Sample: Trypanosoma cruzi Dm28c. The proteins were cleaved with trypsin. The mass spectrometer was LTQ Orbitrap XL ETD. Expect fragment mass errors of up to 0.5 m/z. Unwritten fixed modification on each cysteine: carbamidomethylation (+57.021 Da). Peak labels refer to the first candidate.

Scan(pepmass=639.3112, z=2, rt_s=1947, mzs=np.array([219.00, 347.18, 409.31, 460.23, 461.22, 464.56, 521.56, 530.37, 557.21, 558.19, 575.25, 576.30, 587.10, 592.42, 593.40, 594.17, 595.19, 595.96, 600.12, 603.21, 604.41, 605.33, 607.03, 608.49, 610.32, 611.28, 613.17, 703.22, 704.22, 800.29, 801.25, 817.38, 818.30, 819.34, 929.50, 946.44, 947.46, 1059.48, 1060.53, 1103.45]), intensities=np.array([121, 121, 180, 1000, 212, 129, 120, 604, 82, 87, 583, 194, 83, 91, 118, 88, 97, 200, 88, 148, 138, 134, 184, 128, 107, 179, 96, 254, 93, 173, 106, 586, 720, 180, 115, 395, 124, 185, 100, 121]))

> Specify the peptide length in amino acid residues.
11 amino acid residues.

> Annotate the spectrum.
347.18 is y3, 460.23 is y4, 575.25 is y5, 817.38 is y7, 409.31 is y7++, 946.44 is y8, 1059.48 is y9, 530.37 is y9++, 595.96 is y10++, 219.00 is b2, 461.22 is b4, 818.30 is b7, 1103.45 is b10, 800.29 is b7-H2O, 557.21 is b5-H2O or y5-H2O, 558.19 is b5-NH3 or y5-NH3, 703.22 is b6 or y6, 576.30 is y5 isotope, 801.25 is b7-H2O isotope, 819.34 is b7 isotope, 947.46 is y8 isotope, 1060.53 is y9 isotope

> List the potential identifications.
SMLENKDLGDR, 99%

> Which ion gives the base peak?
Ion: y4. m/z: 460.23. Corresponds to the last 4 residues (LGDR), charge 1+.

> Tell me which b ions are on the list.
b2, b4, b7 and b10.

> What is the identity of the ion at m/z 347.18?
You are looking at y3 at m/z 347.18, which corresponds to the last 3 residues (GDR), charge 1+.